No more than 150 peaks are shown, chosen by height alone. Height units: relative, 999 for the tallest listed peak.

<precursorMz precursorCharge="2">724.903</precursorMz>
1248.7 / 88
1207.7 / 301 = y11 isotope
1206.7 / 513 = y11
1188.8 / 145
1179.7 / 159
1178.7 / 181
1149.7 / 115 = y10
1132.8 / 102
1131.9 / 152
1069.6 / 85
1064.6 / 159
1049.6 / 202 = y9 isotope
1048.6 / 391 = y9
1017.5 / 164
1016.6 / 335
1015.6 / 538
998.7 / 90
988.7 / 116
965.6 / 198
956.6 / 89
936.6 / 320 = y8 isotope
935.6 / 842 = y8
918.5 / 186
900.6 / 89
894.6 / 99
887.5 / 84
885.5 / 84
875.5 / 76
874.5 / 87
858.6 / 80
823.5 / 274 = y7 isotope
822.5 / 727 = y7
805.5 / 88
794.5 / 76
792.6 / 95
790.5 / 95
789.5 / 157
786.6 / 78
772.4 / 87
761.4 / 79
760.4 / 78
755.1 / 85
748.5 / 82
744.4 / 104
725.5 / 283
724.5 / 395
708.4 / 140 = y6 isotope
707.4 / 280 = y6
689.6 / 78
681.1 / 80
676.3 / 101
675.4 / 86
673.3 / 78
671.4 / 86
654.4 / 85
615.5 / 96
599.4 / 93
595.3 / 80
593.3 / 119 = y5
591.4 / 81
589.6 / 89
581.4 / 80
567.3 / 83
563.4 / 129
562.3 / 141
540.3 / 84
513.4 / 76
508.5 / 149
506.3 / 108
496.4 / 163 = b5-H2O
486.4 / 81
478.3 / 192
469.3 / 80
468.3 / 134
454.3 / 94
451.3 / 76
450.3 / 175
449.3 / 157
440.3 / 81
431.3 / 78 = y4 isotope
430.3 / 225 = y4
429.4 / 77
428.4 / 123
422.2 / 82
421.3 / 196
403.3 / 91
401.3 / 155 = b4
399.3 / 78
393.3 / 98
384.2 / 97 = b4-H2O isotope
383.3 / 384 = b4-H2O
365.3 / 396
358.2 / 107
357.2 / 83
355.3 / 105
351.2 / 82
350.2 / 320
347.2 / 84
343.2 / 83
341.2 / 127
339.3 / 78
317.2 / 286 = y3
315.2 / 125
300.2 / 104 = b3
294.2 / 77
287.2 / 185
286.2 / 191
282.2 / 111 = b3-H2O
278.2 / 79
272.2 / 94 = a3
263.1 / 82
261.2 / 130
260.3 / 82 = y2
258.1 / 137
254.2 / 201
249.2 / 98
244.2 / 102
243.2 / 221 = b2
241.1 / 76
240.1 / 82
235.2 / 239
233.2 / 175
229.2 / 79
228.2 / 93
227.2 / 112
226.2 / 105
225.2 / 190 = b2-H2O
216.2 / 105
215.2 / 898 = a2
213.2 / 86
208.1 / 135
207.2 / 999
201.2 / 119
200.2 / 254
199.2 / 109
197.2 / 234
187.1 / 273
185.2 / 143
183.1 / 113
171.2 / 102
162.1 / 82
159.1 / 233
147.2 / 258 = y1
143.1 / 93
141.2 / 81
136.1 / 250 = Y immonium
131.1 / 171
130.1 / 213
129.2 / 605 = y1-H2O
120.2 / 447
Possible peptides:
  EIGTLIDNYLGLK | 99%
Mods: none; Elemental formula: C66H109N15O21; Theoretical neutral mass: 1447.7922 Da; Bonds covered: 11 of 12; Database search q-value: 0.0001; Source protein: Uncharacterized protein (A0A913X9U8); Observed mass: 1447.791 Da

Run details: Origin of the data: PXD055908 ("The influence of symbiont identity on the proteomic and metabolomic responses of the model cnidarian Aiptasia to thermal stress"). Species sampled: Exaiptasia diaphana. Sample details: material: host tissue fraction (symbionts removed). Peptides were generated by digestion with trypsin. Which instrument and fragmentation? Orbitrap Fusion Lumos and HCD. Fragment masses are of low resolution, good to about 0.5 m/z.